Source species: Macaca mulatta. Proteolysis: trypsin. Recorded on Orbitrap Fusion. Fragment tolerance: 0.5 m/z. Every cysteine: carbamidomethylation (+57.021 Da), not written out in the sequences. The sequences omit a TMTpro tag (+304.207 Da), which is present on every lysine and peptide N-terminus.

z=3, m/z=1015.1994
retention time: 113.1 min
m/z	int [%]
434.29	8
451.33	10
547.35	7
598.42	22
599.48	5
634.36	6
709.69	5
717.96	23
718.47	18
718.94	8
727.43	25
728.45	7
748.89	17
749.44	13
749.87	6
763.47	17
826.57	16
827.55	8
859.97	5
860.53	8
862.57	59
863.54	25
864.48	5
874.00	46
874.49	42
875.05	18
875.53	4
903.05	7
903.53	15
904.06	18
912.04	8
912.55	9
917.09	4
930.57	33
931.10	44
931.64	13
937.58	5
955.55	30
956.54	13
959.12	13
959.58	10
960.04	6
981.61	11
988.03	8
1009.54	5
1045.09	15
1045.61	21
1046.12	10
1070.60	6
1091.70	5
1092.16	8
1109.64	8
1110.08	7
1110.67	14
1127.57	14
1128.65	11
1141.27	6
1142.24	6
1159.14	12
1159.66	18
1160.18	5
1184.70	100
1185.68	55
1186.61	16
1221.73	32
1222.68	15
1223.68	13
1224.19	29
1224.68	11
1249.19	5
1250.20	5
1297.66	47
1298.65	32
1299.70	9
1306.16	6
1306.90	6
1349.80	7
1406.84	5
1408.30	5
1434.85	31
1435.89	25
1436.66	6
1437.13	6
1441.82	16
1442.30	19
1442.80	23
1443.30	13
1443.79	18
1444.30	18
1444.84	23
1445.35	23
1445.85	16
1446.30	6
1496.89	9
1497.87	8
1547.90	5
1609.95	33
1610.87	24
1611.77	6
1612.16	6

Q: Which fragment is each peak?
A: y1 +K 451.33; y2 +F 598.42; y3 +E 727.43; y4 +V 826.57; y5 +E 955.55; y6 +D 1070.60; y7 +G 1127.57; y8 +G 1184.70; y10 +HL 1434.85; y10²⁺ 717.96; y11 +I 1547.90; y13²⁺ +QF 912.04; y16²⁺ +FPD 1091.70; y17²⁺ +V 1141.27; y19²⁺ +SE 1249.19; b1 +E 434.29; b2 +I 547.35; b3 +S 634.36; b4 +E 763.47; b5 +V 862.57; b8 +FPD 1221.73; b9 +Q 1349.80; b10 +F 1496.89; b10²⁺ 748.89; b11 +I 1609.95; b12²⁺ +H 874.00; b13²⁺ +L 930.57; b14²⁺ +G 959.12; b16²⁺ +GD 1045.09; b18²⁺ +EV 1159.14; y5-H2O 937.58; y7-NH3 1110.67; y13-H2O²⁺ 903.05; a6 981.61; b17²⁺ or y7-H2O 1109.64; y2 iso1 599.48; y3 iso1 728.45; y4 iso1 827.55; b5 iso1 863.54; y5 iso1 956.54; y7 iso1 1128.65; y8 iso1 1185.68; b8 iso1 1222.68; y10 iso1 1435.89; b10 iso1 1497.87; b11 iso1 1610.87

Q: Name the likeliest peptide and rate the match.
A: {"EISEVFPDQFIHLGGDEVEFK": 0.99}